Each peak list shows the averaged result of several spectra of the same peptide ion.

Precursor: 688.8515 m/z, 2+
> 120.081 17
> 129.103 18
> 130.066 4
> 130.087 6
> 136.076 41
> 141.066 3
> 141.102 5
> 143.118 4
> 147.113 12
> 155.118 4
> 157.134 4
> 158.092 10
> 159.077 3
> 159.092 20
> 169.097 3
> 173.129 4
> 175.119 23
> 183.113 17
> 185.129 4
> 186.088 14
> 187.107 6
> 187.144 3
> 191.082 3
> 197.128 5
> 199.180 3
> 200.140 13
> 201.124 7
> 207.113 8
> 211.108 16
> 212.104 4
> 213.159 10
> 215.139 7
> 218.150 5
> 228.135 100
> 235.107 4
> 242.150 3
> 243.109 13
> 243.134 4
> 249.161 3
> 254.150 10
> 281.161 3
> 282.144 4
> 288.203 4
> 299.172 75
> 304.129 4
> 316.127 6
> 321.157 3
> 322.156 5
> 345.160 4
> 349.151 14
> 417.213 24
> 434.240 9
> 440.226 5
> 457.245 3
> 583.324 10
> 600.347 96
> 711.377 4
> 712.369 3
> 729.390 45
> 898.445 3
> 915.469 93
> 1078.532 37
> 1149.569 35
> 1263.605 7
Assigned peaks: 175.119 = y1 +R, 288.203 = y2 +L, 600.347 = y5 +PNT, 729.390 = y6 +E, 915.469 = y7 +W, 1078.532 = y8 +Y, 1149.569 = y9 +A, 1263.605 = y10 +N, 228.135 = b2 +IN, 299.172 = b3 +A, 158.092 = y1-NH3, 583.324 = y5-NH3, 711.377 = y6-H2O, 712.369 = y6-NH3, 898.445 = y7-NH3, 211.108 = b2-NH3, 281.161 = b3-H2O, 282.144 = b3-NH3, 200.140 = a2, 186.088 = internal NA, 187.144 = internal TL-CO, 197.128 = internal TL-H2O, 207.113 = internal AY-CO, 212.104 = internal PN, 215.139 = internal TL, 235.107 = internal AY, 316.127 = internal WE, 349.151 = internal NAY, 136.076 = immonium Y, 159.092 = immonium W
Ranked matches:
1) INAYWEPNTLR (0.99)
Mods: none
Chemical formula: C63H93N17O18
Monoisotopic mass: 1375.6884 Da
Residues the ladder does not order: P7-T9

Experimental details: Sample organism: Escherichia coli. MS/MS fragmentation: HCD.